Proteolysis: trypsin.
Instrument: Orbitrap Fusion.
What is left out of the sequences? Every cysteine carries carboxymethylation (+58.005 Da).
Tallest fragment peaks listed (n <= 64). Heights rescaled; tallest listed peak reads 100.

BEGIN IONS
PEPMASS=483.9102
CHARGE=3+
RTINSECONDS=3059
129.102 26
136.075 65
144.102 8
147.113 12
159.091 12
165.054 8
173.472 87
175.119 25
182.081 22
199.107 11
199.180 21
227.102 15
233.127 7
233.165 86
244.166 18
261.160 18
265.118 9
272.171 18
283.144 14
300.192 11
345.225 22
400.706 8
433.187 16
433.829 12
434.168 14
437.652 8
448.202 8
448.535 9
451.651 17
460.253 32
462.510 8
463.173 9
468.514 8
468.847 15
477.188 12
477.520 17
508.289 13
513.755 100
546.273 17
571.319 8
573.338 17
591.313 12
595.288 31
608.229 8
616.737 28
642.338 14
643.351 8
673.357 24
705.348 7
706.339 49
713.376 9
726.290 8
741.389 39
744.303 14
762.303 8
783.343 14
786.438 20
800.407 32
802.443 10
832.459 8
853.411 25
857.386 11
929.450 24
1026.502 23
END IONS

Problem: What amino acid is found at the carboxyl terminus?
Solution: K (lysine).

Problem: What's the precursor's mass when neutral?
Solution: The m/z less the proton mass (1.00728), all multiplied by 3, is 1448.709 Da.

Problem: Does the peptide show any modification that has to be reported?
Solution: No, there is none to report.

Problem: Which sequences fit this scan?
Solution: LFYPESAHFNPK
Estimated confidence: confident

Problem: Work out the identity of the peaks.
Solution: y1 at 147.113, y2 at 244.166, y5 at 642.338, y6 at 713.376, y7 at 800.407, y7²⁺ at 400.706, y8 at 929.450, y9 at 1026.502, y9²⁺ at 513.755, y10²⁺ at 595.288, b2 at 261.160, y1-H2O at 129.102, a2 at 233.165, imm(Y) at 136.075

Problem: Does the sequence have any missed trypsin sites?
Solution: No missed cleavages.

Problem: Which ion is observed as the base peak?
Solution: At m/z 513.755 the ion is y9²⁺, which denotes the last 9 residues (PESAHFNPK), charge 2+.

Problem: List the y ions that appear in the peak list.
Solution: y1, y2, y5, y6, y7, y8, y9 and y10.